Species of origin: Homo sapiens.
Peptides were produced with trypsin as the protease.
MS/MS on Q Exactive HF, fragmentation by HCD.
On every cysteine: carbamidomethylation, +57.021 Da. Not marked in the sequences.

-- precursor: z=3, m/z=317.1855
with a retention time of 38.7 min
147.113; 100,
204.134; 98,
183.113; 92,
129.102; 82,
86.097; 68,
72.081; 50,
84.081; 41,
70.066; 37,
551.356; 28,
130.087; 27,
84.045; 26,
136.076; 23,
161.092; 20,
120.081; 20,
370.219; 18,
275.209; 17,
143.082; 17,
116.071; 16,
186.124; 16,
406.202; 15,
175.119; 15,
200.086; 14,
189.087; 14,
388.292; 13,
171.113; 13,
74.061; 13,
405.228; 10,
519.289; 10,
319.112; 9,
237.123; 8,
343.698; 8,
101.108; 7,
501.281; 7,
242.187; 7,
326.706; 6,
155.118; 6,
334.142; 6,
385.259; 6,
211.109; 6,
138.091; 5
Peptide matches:
#1 [-18.0106]-EVSTYIKK | more likely than not, 65%
Identified fragments:
  72.081 Imm-V
  74.061 y1^2
  84.045 a1
  84.081 Imm-K-NH3
  86.097 Imm-L/I
  101.108 Imm-K
  129.102 y1-H2O
  130.087 y1-NH3
  136.076 Imm-Y
  147.113 y1
  161.092 int(ST-CO)
  183.113 a2
  189.087 int(ST)
  211.109 b2
  242.187 int(IK)
  275.209 y2
  326.706 y5^2
  370.219 y6^2
  388.292 y3
  551.356 y4